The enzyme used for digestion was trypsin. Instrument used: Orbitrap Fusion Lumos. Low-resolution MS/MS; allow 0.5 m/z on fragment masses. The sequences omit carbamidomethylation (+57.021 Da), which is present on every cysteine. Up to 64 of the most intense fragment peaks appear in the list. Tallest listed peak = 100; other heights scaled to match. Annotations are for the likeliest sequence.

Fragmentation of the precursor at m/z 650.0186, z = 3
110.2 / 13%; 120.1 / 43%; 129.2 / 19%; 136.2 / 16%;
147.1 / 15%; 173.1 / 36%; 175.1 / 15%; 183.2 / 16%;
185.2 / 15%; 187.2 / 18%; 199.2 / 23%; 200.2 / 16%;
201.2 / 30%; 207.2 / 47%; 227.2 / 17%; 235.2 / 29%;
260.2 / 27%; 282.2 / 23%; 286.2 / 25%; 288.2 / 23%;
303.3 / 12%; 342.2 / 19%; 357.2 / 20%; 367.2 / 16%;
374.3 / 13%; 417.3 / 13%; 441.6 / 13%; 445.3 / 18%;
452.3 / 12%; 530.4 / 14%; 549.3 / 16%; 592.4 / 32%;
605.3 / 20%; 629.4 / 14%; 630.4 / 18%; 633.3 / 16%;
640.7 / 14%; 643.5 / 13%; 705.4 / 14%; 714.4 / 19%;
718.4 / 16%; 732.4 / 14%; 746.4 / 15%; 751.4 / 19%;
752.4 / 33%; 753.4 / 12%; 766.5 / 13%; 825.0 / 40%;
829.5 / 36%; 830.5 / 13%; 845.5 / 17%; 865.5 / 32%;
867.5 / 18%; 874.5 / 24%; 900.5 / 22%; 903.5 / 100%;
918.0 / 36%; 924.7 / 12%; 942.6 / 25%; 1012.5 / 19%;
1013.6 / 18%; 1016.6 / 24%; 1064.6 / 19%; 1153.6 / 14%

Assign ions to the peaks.
* 175.1 = y1+ +R
* 303.3 = y2+ +Q
* 374.3 = y3+ +A
* 445.3 = y4+ +A
* 592.4 = y5+ +F
* 705.4 = y6+ +L
* 903.5 = y8+ +PT
* 452.3 = y8++
* 1016.6 = y9+ +L
* 1153.6 = y10+ +H
* 751.4 = y13++ +NYA
* 825.0 = y14++ +F
* 874.5 = y15++ +V
* 918.0 = y16++ +S
* 201.2 = b2+ +LS
* 752.4 = b13++
* 286.2 = y2-NH3+
* 357.2 = y3-NH3+
* 865.5 = y15-H2O++
* 183.2 = b2-H2O+
* 282.2 = b3-H2O+
* 173.1 = a2+
* 110.2 = imm H
* 120.1 = imm F
* 136.2 = imm Y

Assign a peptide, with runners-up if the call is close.
LSVFNYAHLPTLFAAQR
Confidence: confident, 99%

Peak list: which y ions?
y1, y2, y3, y4, y5, y6, y8, y9, y10, y13, y14, y15 and y16.

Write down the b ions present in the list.
b2 and b13.